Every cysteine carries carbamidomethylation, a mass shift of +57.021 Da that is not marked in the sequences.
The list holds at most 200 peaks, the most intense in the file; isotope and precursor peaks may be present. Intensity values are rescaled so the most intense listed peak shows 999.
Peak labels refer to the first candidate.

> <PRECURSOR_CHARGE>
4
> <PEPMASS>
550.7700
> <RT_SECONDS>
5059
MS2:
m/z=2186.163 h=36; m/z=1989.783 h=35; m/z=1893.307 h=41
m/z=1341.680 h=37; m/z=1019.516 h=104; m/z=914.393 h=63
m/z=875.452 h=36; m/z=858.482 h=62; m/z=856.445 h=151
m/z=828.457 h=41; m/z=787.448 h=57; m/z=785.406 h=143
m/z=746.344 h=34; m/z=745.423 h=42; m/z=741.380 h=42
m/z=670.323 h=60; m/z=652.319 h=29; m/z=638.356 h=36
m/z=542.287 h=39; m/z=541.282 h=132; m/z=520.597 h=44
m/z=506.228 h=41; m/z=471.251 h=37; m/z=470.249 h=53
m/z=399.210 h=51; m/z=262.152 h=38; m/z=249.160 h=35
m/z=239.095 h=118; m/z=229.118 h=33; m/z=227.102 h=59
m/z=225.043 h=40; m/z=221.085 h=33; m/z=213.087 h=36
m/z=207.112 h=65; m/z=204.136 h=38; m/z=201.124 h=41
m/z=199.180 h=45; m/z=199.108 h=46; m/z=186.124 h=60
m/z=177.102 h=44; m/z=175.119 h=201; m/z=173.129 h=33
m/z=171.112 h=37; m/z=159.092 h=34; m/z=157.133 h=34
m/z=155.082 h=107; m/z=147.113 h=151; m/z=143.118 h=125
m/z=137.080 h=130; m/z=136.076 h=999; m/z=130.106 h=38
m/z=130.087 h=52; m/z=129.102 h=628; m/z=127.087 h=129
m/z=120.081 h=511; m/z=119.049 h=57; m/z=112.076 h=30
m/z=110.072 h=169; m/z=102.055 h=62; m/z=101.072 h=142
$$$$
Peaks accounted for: 175.12 [y1] | 262.15 [y2] | 399.21 [y3] | 470.25 [y4] | 541.28 [y5] | 670.32 [y6] | 914.39 [y8] | 506.23 [y9^2] | 785.41 [b7] | 856.45 [b8] | 1019.52 [b9] | 652.32 [y6-18] | 638.36 [b6-18] | 828.46 [a8] | 127.09 [int(GP-28)] | 143.12 [int(LG-28)] | 155.08 [int(GP)] | 171.11 [int(LG)] | 199.11 [int(PE-28)] | 201.12 [int(VE-28)] | 227.10 [int(PE)] | 229.12 [int(VE)] | 102.06 [imm E] | 110.07 [imm H] | 136.08 [imm Y] | 137.08 [imm Y iso1] | 542.29 [y5 iso1]
Likeliest peptide: GRIVETEAYLGPEDEAAHSR (prob. 0.99)
Elemental formula: C93H146N28O34 | Monoisotopic mass: 2199.0556 Da | Precursor error: -2.1 ppm | From protein: DNA-3-methyladenine glycosylase (MPG, P29372) | Observed mass: 2199.051 Da

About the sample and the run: Material from Homo sapiens was analysed. Sample conditions: material: peripheral blood mononuclear cells; treatment: untreated control; extract: nuclear proteins; method: Q Exactive LC-MS/MS. Peptides were produced with trypsin as the protease. Fragment ions were generated by HCD.